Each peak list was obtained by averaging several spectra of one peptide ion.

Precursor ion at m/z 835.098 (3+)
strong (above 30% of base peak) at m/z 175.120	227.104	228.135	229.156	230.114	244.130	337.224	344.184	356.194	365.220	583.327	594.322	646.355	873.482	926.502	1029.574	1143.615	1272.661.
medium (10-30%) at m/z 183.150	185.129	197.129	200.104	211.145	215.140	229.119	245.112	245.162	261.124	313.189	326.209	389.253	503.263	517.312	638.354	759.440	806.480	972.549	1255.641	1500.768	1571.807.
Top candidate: (+43.01)-LAQFTSLQADLENGVNLEQTIR (99%)
Molecular formula: C107H175N31O38
Calculated monoisotopic mass: 2502.2714 Da
Backbone bonds with an ion: 15 of 21
Protein: Formate acetyltransferase 1 (pflB, P09373)
Protein positions: 198-219
Protein's organism: Escherichia coli
Residues whose order the peaks leave open: L1-A2, T5-Q8, D10-L11, T20-I21
Explained peaks: y1+ = 175.120, TI-H2O internal = 197.129, AQ internal = 200.104, TI internal = 215.140, b2+ = 228.135, DL internal = 229.119, QT internal = 230.114, LQA internal = 313.189, b3+ = 356.194, y3+ = 389.253, b4+ = 503.263, y4+ = 517.312, y5+ = 646.355, y6+ = 759.440, y7+ = 873.482, y8+ = 972.549, y9+ = 1029.574, y10+ = 1143.615, y11-NH3+ = 1255.641, y11+ = 1272.661, y13+ = 1500.768, y14+ = 1571.807

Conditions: This one is from Escherichia coli. The peptide ions were fragmented by HCD.